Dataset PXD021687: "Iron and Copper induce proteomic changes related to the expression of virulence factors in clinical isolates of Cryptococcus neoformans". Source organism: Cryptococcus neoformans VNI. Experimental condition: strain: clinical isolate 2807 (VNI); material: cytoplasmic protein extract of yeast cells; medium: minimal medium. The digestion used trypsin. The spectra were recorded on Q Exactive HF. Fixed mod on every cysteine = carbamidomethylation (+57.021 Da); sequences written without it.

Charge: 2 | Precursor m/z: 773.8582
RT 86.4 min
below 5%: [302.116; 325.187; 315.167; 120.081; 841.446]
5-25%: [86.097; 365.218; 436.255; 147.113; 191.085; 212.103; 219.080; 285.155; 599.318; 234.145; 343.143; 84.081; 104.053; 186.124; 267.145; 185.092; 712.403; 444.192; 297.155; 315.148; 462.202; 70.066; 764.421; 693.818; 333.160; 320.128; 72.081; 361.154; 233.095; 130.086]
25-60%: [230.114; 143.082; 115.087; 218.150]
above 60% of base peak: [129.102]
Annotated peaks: {"y1": 147.113, "y2": 218.150, "y3": 365.218, "y4": 436.255, "y5": 599.318, "y6": 712.403, "y7": 841.446, "b2": 143.082, "b3": 230.114, "b4": 361.154, "b5": 462.202, "y1-18": 129.102, "y1-17": 130.086, "y12-18^2": 693.818, "b3-18": 212.103, "b4-18": 343.143, "b5-18": 444.192, "a2": 115.087, "a4": 333.160, "internal SM-28": 191.085, "internal SM": 219.080, "internal MT": 233.095, "internal SMT-18": 302.116, "internal SMT": 320.128, "Imm-K-17": 84.081, "Imm-L/I": 86.097, "Imm-M": 104.053, "Imm-F": 120.081}
Peptide matches:
* AASMTDEELYAFAK	99%
Modified residues: none
Calculated mass: 1545.7021 Da
Precursor error: -0.2 ppm
Explained intensity: 83%
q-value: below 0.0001
Observed mass: 1545.702 Da